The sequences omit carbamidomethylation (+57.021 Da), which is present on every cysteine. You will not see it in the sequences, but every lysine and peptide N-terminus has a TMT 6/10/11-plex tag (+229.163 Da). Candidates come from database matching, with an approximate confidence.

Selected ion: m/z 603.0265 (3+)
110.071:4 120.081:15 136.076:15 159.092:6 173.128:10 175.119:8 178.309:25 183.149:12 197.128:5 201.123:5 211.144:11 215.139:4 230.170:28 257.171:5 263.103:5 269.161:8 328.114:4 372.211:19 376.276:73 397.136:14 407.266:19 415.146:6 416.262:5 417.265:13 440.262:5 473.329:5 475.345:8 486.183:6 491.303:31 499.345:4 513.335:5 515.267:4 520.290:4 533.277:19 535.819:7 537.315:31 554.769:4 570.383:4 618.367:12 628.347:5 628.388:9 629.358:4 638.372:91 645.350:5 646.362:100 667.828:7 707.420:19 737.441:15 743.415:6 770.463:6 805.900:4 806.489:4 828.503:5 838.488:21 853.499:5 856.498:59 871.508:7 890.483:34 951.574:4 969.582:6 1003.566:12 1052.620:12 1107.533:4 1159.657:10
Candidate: ESSIPLITVFDK (almost certain)
Modifications: only the fixed ones | Chemical formula: C78[13C]8H141N15[15N]2O24 | Theoretical neutral mass: 1806.0544 Da | Bond coverage: 9 of 11 | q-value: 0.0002
Assigned peaks: F immonium at 120.081; internal SI-CO at 173.128; internal IP-CO at 183.149; internal IT-H2O at 197.128; internal SI at 201.123; internal IP at 211.144; internal IT at 215.139; cleaved tag at 230.170; internal FD at 263.103; y1 at 376.276; y2 at 491.303; b3-H2O at 515.267; b3 at 533.277; a4 at 618.367; b4-H2O at 628.347; y3 at 638.372; b4 at 646.362; y4 at 737.441; b5 at 743.415; a6 at 828.503; y5 at 838.488; b6 at 856.498; y6 at 951.574; b7 at 969.582; b8-H2O at 1052.620

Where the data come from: Derived from Arabidopsis thaliana. Recorded for this sample: strain: Col-4; material: seedlings; genotype: wild type; medium: half-strength Murashige and Skoog, 1% sucrose, agar; fraction: 5. Proteolysis was carried out with trypsin. Spectra were recorded on Orbitrap Fusion Lumos using HCD fragmentation.